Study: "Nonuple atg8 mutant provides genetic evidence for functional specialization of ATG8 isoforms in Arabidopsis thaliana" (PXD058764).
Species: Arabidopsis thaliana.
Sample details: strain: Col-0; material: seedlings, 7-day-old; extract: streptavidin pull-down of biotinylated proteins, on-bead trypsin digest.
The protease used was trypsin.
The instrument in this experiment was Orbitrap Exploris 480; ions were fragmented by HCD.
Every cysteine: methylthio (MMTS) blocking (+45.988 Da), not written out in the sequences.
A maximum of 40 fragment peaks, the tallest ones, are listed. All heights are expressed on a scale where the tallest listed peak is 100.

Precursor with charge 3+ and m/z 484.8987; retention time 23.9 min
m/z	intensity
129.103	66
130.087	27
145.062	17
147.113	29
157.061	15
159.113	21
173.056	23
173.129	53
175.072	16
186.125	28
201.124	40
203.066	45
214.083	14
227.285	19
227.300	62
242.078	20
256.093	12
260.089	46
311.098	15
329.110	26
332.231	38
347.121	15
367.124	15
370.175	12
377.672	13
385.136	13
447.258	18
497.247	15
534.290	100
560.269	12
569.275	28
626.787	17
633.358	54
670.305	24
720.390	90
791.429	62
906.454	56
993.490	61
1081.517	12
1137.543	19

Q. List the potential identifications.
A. ISDGSSDASVSDGKK, confident, 99%

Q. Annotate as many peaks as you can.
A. 534.290 is y5, 720.390 is y7, 129.103 is y1-H2O, 791.429 is y8, 993.490 is y10, 906.454 is y9, 633.358 is y6, 173.129 is a2, 260.089 is int. SDG, 203.066 is int. SD, 201.124 is b2, 332.231 is y3, 147.113 is y1, 569.275 is y12²⁺, 186.125 is int. GK, 130.087 is y1-NH3, 670.305 is y14²⁺, 173.056 is int. DG, 242.078 is int. SDG-H2O, 1137.543 is y12, 447.258 is y4, 626.787 is y13²⁺, 145.062 is int. GS, 175.072 is int. SS, 497.247 is y10²⁺, 347.121 is int. SDGS, 157.061 is int. SS-H2O, 560.269 is y12-H2O²⁺

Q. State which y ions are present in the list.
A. y1, y3, y4, y5, y6, y7, y8, y9, y10, y12, y13 and y14.

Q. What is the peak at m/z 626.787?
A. m/z 626.787 = y13²⁺; the last 13 residues (DGSSDASVSDGKK), charge 2+.

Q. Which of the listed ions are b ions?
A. b2.

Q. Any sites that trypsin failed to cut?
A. The enzyme failed to cut after K14, giving a count of 1.